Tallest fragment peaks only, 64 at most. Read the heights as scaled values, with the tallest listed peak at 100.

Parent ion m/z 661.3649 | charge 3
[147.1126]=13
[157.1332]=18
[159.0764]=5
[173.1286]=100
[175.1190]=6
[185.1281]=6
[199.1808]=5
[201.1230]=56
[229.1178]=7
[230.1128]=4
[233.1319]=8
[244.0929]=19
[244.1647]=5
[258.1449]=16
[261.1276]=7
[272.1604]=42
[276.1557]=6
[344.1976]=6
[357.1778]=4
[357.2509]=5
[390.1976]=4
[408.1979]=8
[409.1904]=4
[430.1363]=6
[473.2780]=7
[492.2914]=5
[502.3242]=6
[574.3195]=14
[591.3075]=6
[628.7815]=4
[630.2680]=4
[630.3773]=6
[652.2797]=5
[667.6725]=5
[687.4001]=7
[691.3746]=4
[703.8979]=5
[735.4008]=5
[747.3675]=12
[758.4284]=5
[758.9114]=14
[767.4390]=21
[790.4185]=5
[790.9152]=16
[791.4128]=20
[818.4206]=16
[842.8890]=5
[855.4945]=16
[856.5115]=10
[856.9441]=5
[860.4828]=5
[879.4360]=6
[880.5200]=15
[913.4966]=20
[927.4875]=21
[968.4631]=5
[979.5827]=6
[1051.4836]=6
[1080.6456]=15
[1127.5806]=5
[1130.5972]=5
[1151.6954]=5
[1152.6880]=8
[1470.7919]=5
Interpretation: SIALQGNM[Oxidation]ATVIHQLIEK [99%]
Elemental formula: C86H148N24O27S | Matched intensity: 54% | Bond coverage: 12 of 17 | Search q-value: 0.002 | From protein: Urocanate hydratase (hutU, Q6MJM2) | Position in protein: 234-251 | Taxon: Bdellovibrio bacteriovorus | Neutral mass: 1981.073 Da
Assignments: 147.11 y1, 157.13 internal-IA-CO, 173.13 a2, 185.13 internal-IA, 201.12 b2, 244.16 a3, 258.14 y2-H2O, 272.16 b3, 276.16 y2, 492.29 internal-IHQL, 502.32 y4, 630.38 y5, 735.40 y13^2+, 767.44 y6, 790.42 y14-H2O^2+, 790.92 y14-NH3^2+, 791.41 y14-NH3^2+ iso1, 880.52 y7, 979.58 y8, 1080.65 y9, 1151.70 y10

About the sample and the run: The sample: organism: Bdellovibrio bacteriovorus; material: cells; extract: whole cell extract; method: Q Exactive, HCD, 120 min gradient. Peptides were generated by digestion with trypsin. Fragmentation = HCD.